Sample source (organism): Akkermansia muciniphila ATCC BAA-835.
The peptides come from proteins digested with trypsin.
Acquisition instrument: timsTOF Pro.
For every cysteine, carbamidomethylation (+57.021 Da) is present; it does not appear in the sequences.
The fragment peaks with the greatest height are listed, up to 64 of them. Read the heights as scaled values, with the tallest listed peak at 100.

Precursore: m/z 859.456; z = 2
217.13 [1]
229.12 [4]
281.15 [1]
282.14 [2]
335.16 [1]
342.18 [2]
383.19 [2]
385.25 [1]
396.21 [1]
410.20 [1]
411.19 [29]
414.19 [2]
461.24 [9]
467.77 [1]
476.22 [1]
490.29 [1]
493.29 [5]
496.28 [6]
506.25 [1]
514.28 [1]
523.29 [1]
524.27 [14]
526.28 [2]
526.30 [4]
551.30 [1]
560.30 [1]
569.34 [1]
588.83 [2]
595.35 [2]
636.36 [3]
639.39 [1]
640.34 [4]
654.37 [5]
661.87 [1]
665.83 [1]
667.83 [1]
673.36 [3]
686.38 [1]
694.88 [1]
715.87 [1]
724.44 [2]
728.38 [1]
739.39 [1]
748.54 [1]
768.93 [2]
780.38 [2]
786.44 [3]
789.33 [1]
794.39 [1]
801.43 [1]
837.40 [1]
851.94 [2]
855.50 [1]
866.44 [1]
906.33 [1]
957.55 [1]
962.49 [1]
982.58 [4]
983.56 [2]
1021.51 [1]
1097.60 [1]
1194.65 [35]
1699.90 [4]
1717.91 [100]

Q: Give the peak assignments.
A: 1717.91 precursor, 1194.65 y10, 411.19 b4, 524.27 b5, 654.37 y11^2, 982.58 y8, 526.30 y4, 786.44 y6, 673.36 y5, 282.14 b3, 588.83 y10-H2O^2, 1097.60 y9, 506.25 b5-H2O

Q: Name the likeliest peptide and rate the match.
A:
1) (-17.03)-QAVEIPDPVIFLEHK: confident, 99%

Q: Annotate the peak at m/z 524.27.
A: m/z 524.27 is identified as b5, representing the first 5 residues (QAVEI), charge 1+.